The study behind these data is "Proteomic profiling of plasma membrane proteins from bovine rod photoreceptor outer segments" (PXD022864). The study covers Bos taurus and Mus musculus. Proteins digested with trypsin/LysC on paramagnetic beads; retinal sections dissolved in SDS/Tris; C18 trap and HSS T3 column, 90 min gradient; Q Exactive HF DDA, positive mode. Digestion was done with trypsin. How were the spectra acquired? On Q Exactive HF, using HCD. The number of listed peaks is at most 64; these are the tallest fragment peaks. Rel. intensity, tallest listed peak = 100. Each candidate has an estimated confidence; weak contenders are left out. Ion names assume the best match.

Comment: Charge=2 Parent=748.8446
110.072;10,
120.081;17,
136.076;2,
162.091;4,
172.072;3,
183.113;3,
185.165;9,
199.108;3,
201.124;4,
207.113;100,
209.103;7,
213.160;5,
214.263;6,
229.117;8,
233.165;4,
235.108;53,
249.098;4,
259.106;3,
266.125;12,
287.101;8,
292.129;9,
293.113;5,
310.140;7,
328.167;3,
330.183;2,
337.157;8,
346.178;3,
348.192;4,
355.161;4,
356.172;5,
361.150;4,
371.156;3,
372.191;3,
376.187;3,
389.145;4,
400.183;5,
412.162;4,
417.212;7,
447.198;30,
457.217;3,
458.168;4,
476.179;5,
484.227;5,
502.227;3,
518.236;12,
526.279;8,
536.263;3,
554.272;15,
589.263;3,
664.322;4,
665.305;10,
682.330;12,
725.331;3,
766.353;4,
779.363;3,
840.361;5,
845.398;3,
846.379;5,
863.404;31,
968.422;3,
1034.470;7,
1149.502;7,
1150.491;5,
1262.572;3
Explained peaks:
207.113 a2
235.108 b2
863.404 y7
447.198 y3
120.081 immonium F
554.272 internal PTFAH
266.125 internal HQ
682.330 internal PTFAHQ
518.236 y4
665.305 y5
110.072 immonium H
292.129 y2-H2O
229.117 internal LD
287.101 internal DGN
417.212 internal PTFA
1034.470 y9
1149.502 y10
209.103 internal AH
310.140 y2
400.183 internal LDGN
846.379 y7-NH3
356.172 internal FAH
293.113 y2-NH3
201.124 internal LD-CO
348.192 b3
766.353 y6
845.398 y7-H2O
328.167 internal PTF-H2O
502.227 b5-H2O
172.072 internal GN
457.217 internal TFAH
1262.572 y11
199.108 internal PT
376.187 internal FLD
346.178 internal PTF
136.076 immonium Y
330.183 b3-H2O
Best candidate: SFLDGNPTFAHQY 99%
Modifications: none
Precursor mass error: +1.0 ppm
Matched intensity: 78%
Bonds covered: 9 of 12
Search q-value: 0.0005
Source protein: Rod cGMP-specific 3',5'-cyclic phosphodiesterase subunit beta (Pde6b, P23440)
Taxon: Mus musculus
Measured neutral mass: 1495.675 Da
Termini: one end was not made by the enzyme
Order not fixed by the main ion series: S1-F2, G5-N6, Q12-Y13